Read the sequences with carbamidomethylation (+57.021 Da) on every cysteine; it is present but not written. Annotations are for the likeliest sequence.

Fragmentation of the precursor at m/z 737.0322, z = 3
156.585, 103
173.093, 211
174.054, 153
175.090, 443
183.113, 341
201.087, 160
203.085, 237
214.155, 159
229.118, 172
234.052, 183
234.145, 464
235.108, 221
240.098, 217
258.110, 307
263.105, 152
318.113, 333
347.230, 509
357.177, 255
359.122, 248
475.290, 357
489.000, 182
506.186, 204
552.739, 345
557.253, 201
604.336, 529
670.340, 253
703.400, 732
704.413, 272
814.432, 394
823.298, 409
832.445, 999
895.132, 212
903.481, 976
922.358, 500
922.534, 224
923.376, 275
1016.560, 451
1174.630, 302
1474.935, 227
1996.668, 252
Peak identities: 234.15 (y2 +SK), 347.23 (y3 +L), 475.29 (y4 +Q), 604.34 (y5 +E), 703.40 (y6 +V), 832.45 (y7 +E), 903.48 (y8 +A), 1016.56 (y9 +L), 1174.63 (y11 +SA), 203.09 (b2 +AM), 318.11 (b3 +D), 823.30 (b7), 922.36 (b8 +V), 814.43 (y7-H2O), 175.09 (a2), 173.09 (internal AE-CO), 201.09 (internal AE), 229.12 (internal EV), 235.11 (internal DF-CO), 240.10 (internal EQ-H2O), 258.11 (internal EQ), 263.11 (internal DF), 357.18 (internal VEQ), 359.12 (internal DQD), 506.19 (internal DFDQ)
Proposed sequence: AMDFDQDVLSALAEVEQLSK [very high]
Molecular formula: C95H153N23O35S | Theoretical neutral mass: 2208.0620 Da | Mass error: +5.8 ppm | Cleavages seen: 13 of 19 | Measured neutral mass: 2208.075 Da | Order taken from the database: A1-M2, F4-D7, S10-A11, S19-K20

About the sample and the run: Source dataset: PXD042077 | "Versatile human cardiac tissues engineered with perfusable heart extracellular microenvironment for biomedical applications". Sample: Sus scrofa domesticus. Conditions of this sample: material: decellularized heart extracellular matrix hydrogel. Enzyme used for proteolysis: trypsin. The instrument in this experiment was Q Exactive HF; ions were fragmented by HCD.